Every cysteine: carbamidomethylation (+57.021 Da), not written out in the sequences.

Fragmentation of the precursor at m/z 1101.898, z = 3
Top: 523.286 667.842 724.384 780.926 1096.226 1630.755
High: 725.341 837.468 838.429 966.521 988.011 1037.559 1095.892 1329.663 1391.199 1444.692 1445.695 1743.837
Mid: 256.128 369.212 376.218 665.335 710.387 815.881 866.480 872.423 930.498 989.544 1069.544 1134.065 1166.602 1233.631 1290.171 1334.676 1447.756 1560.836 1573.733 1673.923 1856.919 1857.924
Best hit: SPAIVHRDISSGNILLGEDYEAKISDFGTAK (near certain, 99%)
Calculated mass: 3302.6783 Da | Bond coverage: 17 of 30 | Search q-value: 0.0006 | Observed mass: 3302.672 Da
Interpreted peaks:
724.384	b14++
780.926	b15++
667.842	b13++
1096.226	prec-NH3+++
1630.755	y15
523.286	y5
837.468	b16++
1037.559	y10
1743.837	y16
1391.199	b26++
1095.892	prec-H2O+++
1329.663	y12
1445.695	y13 iso1
988.011	b19++
725.341	y7
966.521	y9
1444.692	y13
838.429	y8
930.498	b18++
1166.602	y11
1560.836	b15
989.544	b9
1447.756	b14
376.218	y4
1134.065	b21++
815.881	y15++
1334.676	b13
1857.924	y17 iso1
872.423	y16++
256.128	b3
1673.923	b16
1069.544	b20++
1573.733	y14
1290.171	b24++
1233.631	b23++
665.335	y12++
369.212	b4
1856.919	y17

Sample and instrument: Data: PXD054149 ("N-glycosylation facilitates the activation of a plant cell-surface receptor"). The sample was taken from Arabidopsis thaliana. Sample conditions: material: seedlings, MIK2-HA gel band; genotype: 35S::MIK2-HA overexpression; time: 2 weeks; medium: 1/2 MS plates; extract: anti-HA immunoprecipitation, in-gel trypsin digest. The proteins were cleaved with trypsin. The instrument was Orbitrap Fusion Lumos, and the fragmentation method was HCD.